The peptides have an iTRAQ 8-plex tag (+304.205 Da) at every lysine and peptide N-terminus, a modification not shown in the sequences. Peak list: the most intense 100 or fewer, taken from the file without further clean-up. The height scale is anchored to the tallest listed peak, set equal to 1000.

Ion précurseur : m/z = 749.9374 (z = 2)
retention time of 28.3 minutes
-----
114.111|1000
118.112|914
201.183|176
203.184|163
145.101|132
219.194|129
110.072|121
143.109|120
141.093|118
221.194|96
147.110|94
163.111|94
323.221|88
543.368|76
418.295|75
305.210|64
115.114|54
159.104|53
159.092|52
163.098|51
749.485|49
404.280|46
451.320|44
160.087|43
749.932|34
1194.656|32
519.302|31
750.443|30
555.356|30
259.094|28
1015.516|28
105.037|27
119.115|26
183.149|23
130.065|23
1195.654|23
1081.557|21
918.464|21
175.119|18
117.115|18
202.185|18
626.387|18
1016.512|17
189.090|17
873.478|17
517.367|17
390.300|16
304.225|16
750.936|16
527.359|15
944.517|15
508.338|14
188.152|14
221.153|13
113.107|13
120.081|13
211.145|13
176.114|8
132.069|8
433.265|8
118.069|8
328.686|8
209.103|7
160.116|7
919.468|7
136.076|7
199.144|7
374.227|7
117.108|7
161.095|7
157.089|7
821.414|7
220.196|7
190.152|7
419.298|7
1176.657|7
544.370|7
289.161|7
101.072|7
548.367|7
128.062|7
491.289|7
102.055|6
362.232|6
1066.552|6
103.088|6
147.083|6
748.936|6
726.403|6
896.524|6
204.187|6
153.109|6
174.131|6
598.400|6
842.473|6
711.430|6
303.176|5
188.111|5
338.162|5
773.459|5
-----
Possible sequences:
1. LHAFSMGK (confidence 0.99)
PTMs: only the fixed ones | Cleavages seen: 6 of 7 | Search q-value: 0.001 | Residues whose order the peaks leave open: S5-M6
What each peak is: 114.11 -> tag reporter, 118.11 -> tag reporter, 110.07 -> imm(H), 418.30 -> b1+, 305.21 -> tag ion, 115.11 -> tag reporter, 451.32 -> y1+, 749.93 -> precursor++, 555.36 -> b2+, 119.12 -> tag reporter, 1081.56 -> y7+, 117.12 -> tag reporter, 626.39 -> b3+, 873.48 -> y5+, 390.30 -> a1+, 527.36 -> a2+, 944.52 -> y6+, 508.34 -> y2+, 113.11 -> tag reporter, 117.11 -> tag reporter, 419.30 -> b1+ isotope, 726.40 -> y4+, 598.40 -> a3+, 842.47 -> b5-H2O+, 773.46 -> b4+

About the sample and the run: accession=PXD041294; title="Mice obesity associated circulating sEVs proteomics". Recorded for this sample: organism: Mus musculus; strain: C57BL/6; material: circulating small extracellular vesicles from blood; extract: ultracentrifugation-purified small extracellular vesicles, tryptic peptides; diet: control diet and high fat diet samples mixed (iTRAQ). Digestion of the proteins employed trypsin. Acquisition instrument: Q Exactive.